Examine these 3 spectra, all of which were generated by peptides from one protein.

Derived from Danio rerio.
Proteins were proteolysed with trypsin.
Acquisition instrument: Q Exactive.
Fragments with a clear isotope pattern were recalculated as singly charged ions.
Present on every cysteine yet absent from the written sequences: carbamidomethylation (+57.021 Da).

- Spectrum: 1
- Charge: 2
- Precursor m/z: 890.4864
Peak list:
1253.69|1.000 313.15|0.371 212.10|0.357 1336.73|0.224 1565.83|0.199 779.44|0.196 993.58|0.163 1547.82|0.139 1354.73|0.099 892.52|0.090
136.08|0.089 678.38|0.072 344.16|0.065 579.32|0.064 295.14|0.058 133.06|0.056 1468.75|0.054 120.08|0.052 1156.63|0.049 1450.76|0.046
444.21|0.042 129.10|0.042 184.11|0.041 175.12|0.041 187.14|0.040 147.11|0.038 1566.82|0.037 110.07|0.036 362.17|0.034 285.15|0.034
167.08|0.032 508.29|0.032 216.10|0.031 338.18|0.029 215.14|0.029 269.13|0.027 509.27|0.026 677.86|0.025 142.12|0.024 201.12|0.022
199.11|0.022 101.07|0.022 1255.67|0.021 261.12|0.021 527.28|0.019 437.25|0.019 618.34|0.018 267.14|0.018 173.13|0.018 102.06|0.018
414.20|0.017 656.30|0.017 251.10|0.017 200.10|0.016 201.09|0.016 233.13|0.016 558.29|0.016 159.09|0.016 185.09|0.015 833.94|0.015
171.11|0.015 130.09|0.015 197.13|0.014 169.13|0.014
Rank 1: LTPNTPYTITVAAVYR
Certainty: very strong
Competing matches: -
Assigned peaks: 136.08 -> imm. Y, 171.11 -> int. VA, 173.13 -> int. TV-CO, 175.12 -> y(1)+, 184.11 -> int. PN-CO, 187.14 -> a(2)+, 197.13 -> b(2)-H2O+, 199.11 -> int. TP, 201.12 -> int. TV, 212.10 -> int. PN, 215.14 -> b(2)+, 216.10 -> int. NT, 233.13 -> int. PY-CO, 261.12 -> int. PY, 295.14 -> int. TPN-H2O, 313.15 -> int. TPN, 338.18 -> y(2)+, 344.16 -> int. TPY-H2O, 362.17 -> int. TPY, 414.20 -> int. TPNT, 437.25 -> y(3)+, 508.29 -> y(4)+, 509.27 -> b(5)-H2O+, 527.28 -> b(5)+, 579.32 -> y(5)+, 618.34 -> y(11)-H2O++, 677.86 -> y(12)++, 678.38 -> y(6)+, 779.44 -> y(7)+, 833.94 -> y(15)++, 892.52 -> y(8)+, 993.58 -> y(9)+, 1156.63 -> y(10)+, 1253.69 -> y(11)+, 1255.67 -> b(12)-NH3+, 1336.73 -> y(12)-H2O+, 1354.73 -> y(12)+, 1450.76 -> y(13)-H2O+, 1547.82 -> y(14)-H2O+, 1565.83 -> y(14)+

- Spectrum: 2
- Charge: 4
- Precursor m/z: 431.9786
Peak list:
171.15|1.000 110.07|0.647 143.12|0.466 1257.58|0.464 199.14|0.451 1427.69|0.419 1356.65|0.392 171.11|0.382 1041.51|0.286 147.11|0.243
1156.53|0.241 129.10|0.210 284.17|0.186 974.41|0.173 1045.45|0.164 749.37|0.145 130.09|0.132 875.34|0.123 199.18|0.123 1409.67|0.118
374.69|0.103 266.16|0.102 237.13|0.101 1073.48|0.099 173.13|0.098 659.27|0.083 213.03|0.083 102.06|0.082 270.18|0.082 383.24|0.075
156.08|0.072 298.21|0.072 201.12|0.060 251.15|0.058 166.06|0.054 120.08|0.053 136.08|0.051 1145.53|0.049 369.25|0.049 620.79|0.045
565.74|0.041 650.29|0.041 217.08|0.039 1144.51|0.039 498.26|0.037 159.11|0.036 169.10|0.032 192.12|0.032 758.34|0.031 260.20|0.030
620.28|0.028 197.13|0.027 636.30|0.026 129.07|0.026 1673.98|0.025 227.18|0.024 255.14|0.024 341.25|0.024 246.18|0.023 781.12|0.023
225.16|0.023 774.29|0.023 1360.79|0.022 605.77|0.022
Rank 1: VVVAVTDGRSQDDVHK
Certainty: very strong
Competing matches: -
Assigned peaks: 110.07 -> imm. H, 129.10 -> y(1)-H2O+, 130.09 -> y(1)-NH3+, 143.12 -> int. VA-CO, 147.11 -> y(1)+, 171.11 -> int. VA, 171.15 -> a(2)+, 173.13 -> int. VT-CO, 192.12 -> y(3)++, 199.14 -> b(2)+, 201.12 -> int. VT, 217.08 -> int. TD, 237.13 -> int. VH, 266.16 -> y(2)-H2O+, 270.18 -> int. VVA, 284.17 -> y(2)+, 298.21 -> b(3)+, 341.25 -> a(4)+, 369.25 -> b(4)+, 383.24 -> y(3)+, 498.26 -> y(4)+, 620.28 -> y(11)-H2O++, 1041.51 -> y(9)+, 1156.53 -> y(10)+, 1257.58 -> y(11)+, 1356.65 -> y(12)+, 1409.67 -> y(13)-H2O+, 1427.69 -> y(13)+

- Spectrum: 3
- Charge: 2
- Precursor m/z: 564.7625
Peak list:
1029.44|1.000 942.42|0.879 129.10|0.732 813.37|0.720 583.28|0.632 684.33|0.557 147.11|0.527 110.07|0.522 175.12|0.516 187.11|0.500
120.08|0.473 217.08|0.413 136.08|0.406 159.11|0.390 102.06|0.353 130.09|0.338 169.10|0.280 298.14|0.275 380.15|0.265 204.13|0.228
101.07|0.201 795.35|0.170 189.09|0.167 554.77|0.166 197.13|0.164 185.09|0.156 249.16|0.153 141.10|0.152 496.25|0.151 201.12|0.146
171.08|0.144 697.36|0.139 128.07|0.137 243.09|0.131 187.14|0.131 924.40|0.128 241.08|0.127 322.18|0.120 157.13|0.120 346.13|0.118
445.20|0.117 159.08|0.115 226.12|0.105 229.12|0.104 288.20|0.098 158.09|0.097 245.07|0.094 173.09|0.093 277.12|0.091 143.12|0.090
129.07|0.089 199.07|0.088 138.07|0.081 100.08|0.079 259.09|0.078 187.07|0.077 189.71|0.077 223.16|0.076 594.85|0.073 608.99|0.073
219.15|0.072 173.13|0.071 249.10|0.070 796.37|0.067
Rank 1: VSEETSSSFR
Certainty: very strong
Competing matches: -
Assigned peaks: 102.06 -> imm. E, 120.08 -> imm. F, 158.09 -> y(1)-NH3+, 159.11 -> a(2)+, 169.10 -> b(2)-H2O+, 171.08 -> int. TS-H2O, 175.12 -> y(1)+, 187.11 -> b(2)+, 189.09 -> int. TS, 199.07 -> int. SE-H2O, 217.08 -> int. SE, 241.08 -> int. EE-H2O, 259.09 -> int. EE, 298.14 -> b(3)-H2O+, 322.18 -> y(2)+, 346.13 -> int. SEE, 445.20 -> b(4)+, 496.25 -> y(4)+, 583.28 -> y(5)+, 684.33 -> y(6)+, 795.35 -> y(7)-H2O+, 813.37 -> y(7)+, 924.40 -> y(8)-H2O+, 942.42 -> y(8)+, 1029.44 -> y(9)+

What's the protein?
Collagen alpha-1(XII) chain (col12a1b, A0A8M6YUY1).